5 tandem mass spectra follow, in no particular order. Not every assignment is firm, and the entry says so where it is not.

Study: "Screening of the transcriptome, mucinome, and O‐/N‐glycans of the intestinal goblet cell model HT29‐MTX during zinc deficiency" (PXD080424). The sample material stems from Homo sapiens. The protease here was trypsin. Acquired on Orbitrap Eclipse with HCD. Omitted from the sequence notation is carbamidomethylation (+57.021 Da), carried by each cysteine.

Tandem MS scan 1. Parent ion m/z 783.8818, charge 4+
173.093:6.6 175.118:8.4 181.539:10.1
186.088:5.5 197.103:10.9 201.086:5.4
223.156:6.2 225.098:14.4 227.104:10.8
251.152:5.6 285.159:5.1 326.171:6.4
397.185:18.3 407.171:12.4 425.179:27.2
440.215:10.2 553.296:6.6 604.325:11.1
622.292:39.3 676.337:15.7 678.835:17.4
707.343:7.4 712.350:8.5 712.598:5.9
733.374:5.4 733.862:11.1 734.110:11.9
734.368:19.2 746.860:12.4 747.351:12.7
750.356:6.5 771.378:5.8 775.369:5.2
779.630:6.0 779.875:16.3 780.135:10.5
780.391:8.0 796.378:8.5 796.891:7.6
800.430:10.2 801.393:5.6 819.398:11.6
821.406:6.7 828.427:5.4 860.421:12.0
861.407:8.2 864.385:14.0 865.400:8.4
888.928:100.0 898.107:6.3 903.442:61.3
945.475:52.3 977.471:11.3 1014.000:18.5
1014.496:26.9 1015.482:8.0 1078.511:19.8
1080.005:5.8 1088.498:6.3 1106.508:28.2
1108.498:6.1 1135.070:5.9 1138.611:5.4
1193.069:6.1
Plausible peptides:
* AESHPEVNIEHLGQVVQCSREEGLVCR | 99%
Chemical formula: C129H210N42O45S2
Precursor error: +3.3 ppm
Explained intensity: 79%
Bonds covered: 15 of 26
From protein: Mucin-5AC (MUC5AC, P98088)
Order not fixed by the main ion series: A1-E2, S3-H4, P5-V7, V16-C18, S19-E21, G23-C26
Peak identities: a2 at 173.09 | y1 at 175.12 | GQ internal at 186.09 | SH-28 internal at 197.10 | b2 at 201.09 | HL-28 internal at 223.16 | SH internal at 225.10 | PE internal at 227.10 | HL internal at 251.15 | PEV internal at 326.17 | a4 at 397.19 | b4-18 at 407.17 | b4 at 425.18 | PEVN internal at 440.22 | PEVNI internal at 553.30 | y5 at 604.33 | b11(2+) at 622.29 | y17(3+) at 676.34 | b12(2+) at 678.84 | b13(2+) at 707.34 | y6 at 733.37 | y25(4+) at 733.86 | y25(4+) M+1 at 734.11 | y12(2+) at 746.86 | b7 at 750.36 | b14(2+) at 771.38 | p-17(4+) at 779.63 | p-17(4+) M+1 at 779.88 | y13(2+) at 796.38 | y14(2+) at 860.42 | b8 at 864.39 | y15(2+) at 888.93 | y23(3+) at 903.44 | y16(2+) at 945.48 | b9 at 977.47 | y17(2+) at 1014.00 | b18(2+) at 1014.50 | y18(2+) at 1078.51 | b10-18 at 1088.50 | b10 at 1106.51 | y19(2+) at 1135.07

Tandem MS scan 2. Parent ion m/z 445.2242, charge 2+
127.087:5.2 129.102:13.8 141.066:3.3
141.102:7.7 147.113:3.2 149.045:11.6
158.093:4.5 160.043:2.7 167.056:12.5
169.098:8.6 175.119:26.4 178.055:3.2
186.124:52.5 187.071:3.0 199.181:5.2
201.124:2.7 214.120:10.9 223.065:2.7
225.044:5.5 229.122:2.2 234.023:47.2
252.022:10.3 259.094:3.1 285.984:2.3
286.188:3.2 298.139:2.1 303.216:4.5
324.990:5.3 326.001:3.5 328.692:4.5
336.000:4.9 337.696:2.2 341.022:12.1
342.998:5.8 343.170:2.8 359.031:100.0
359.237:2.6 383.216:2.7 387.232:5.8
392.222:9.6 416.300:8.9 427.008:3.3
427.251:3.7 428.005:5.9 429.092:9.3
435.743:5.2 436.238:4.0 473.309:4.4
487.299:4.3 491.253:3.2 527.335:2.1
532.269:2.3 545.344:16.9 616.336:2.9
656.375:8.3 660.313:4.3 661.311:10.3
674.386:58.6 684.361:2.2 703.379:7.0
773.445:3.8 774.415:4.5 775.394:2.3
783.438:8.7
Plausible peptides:
* ADSEQLAR | 90%
Chemical formula: C35H60N12O15
Precursor error: +4.2 ppm
Explained intensity: 8%
Bonds covered: 5 of 7
From protein: Rho-associated protein kinase 2 (ROCK2, O75116)
Order not fixed by the main ion series: A1-D2, L6-A7
Peak identities: y1-17 at 158.09 | y1 at 175.12 | b2 at 187.07 | y3 at 359.24 | y4 at 487.30 | y5 at 616.34 | y6 at 703.38

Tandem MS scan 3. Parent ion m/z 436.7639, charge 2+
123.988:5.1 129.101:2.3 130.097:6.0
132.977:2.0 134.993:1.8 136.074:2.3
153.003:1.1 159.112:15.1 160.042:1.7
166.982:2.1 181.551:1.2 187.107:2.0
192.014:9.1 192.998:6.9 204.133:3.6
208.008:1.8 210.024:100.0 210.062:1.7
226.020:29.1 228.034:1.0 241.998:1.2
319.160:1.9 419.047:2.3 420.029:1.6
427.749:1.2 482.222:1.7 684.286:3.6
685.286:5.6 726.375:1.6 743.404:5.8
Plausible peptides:
* EAAAAALKK | 60%
* none of these | 40%
Peak identities: y1-18 at 129.10

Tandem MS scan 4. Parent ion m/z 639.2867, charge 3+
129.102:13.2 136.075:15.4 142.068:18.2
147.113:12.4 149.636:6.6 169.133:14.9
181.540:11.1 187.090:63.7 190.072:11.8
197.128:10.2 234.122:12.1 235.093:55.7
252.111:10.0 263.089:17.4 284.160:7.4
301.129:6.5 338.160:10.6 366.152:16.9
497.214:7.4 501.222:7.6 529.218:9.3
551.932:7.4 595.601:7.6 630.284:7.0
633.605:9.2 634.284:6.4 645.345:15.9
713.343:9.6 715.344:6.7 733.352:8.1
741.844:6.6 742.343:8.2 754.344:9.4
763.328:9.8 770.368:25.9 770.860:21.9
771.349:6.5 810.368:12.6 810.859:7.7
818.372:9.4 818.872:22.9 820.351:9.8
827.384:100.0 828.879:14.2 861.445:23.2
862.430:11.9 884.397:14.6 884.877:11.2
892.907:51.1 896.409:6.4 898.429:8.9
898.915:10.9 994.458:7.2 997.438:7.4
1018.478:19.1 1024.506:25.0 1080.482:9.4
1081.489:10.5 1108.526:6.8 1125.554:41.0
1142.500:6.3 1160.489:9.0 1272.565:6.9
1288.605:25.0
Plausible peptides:
* MMNGGHYTYSENRVEK | 99%
Chemical formula: C80H122N24O27S2
Precursor error: +1.6 ppm
Explained intensity: 53%
Bonds covered: 10 of 15
From protein: Parkinson disease protein 7 (PARK7, Q99497)
Order not fixed by the main ion series: S10-E15
Peak identities: y1-18 at 129.10 | imm. Y at 136.08 | y1 at 147.11 | a2 at 235.09 | GGH internal at 252.11 | b2 at 263.09 | HY internal at 301.13 | NGGH internal at 366.15 | p-17(3+) at 633.61 | y11(2+) at 713.34 | y12(2+) at 741.84 | y12(2+) M+1 at 742.34 | y13(2+) at 770.37 | y14-18(2+) at 818.37 | y14-17(2+) at 818.87 | y14(2+) at 827.38 | y7 at 861.45 | y15-17(2+) at 884.40 | y15(2+) at 892.91 | y8 at 1024.51 | y9-17 at 1108.53 | y9 at 1125.55 | y10 at 1288.61

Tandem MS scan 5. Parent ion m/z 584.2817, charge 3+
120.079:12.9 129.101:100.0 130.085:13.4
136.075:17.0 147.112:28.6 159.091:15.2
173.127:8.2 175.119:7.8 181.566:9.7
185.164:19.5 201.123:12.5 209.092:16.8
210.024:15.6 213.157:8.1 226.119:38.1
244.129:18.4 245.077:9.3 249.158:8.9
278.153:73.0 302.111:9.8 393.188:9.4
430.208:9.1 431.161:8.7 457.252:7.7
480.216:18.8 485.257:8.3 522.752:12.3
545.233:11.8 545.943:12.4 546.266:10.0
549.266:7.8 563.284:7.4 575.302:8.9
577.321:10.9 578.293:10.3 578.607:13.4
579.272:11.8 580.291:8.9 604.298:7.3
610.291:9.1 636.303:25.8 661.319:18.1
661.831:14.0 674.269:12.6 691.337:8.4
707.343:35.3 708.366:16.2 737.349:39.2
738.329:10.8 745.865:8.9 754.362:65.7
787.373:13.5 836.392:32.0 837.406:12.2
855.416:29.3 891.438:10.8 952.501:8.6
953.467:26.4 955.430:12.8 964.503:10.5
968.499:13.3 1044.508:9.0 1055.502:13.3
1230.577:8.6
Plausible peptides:
* DKWDELKEAGVSDMK | 99%
Chemical formula: C75H119N19O27S
Precursor error: -0.6 ppm
Explained intensity: 59%
Bonds covered: 14 of 14
From protein: Podocalyxin (PODXL, O00592)
Order not fixed by the main ion series: none
Peak identities: y1-18 at 129.10 | y1-17 at 130.09 | y1 at 147.11 | imm. W at 159.09 | b2-18 at 226.12 | b2 at 244.13 | DE internal at 245.08 | y2 at 278.15 | y3 at 393.19 | b3 at 430.21 | y4 at 480.22 | b8(2+) at 522.75 | b4 at 545.23 | y14(3+) at 545.94 | b9-18(2+) at 549.27 | p-17(3+) at 578.61 | y5 at 579.27 | y6 at 636.30 | y12(2+) at 661.32 | b5 at 674.27 | y7 at 707.34 | b13(2+) at 737.35 | y13(2+) at 754.36 | b6 at 787.37 | y8 at 836.39 | b8 at 1044.51